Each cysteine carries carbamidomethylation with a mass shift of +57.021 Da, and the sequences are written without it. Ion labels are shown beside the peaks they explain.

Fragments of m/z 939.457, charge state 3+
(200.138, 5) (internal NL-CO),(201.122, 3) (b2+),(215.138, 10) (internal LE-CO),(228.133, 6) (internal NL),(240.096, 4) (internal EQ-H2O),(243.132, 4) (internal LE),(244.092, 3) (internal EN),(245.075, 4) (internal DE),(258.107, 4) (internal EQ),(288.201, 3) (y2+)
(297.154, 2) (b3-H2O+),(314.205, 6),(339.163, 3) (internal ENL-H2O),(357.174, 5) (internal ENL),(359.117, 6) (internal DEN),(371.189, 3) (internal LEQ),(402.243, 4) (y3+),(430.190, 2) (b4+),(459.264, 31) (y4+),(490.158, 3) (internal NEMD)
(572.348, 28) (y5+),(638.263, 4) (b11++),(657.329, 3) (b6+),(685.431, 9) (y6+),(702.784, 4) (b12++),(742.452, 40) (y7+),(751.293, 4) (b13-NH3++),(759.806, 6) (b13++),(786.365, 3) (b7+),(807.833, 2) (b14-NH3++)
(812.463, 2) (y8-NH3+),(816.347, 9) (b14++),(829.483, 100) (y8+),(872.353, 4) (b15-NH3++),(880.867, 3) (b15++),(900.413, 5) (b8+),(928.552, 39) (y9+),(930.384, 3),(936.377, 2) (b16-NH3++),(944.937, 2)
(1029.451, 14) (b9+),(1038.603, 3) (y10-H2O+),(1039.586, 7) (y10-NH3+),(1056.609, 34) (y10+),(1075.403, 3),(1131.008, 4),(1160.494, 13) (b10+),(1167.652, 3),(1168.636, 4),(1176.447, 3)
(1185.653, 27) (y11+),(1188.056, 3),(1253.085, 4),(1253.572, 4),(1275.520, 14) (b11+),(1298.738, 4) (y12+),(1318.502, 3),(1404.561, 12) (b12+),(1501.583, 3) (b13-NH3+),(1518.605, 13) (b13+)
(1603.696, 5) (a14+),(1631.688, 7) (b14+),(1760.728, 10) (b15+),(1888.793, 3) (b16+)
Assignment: VTNDARENEMDENLEQVSGIIGNLR, near certain
Modified residues: none
Molecular formula: C114H190N36O45S
Monoisotopic mass: 2815.3406 Da
Bond coverage: 20 of 24
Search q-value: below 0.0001

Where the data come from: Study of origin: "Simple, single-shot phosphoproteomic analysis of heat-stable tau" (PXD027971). The study's record names Macaca mulatta and Rattus norvegicus. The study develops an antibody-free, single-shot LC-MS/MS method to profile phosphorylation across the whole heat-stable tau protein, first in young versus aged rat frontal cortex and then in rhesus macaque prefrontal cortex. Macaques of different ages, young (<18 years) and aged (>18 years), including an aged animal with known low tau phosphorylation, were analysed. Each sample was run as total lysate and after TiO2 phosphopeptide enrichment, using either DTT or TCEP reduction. Sample details: material: dorsolateral prefrontal cortex; time: 28.6 years of age; age group: aged; extract: heat-stable fraction, total lysate (unenriched). The peptides come from proteins digested with trypsin. Instrument | Q Exactive.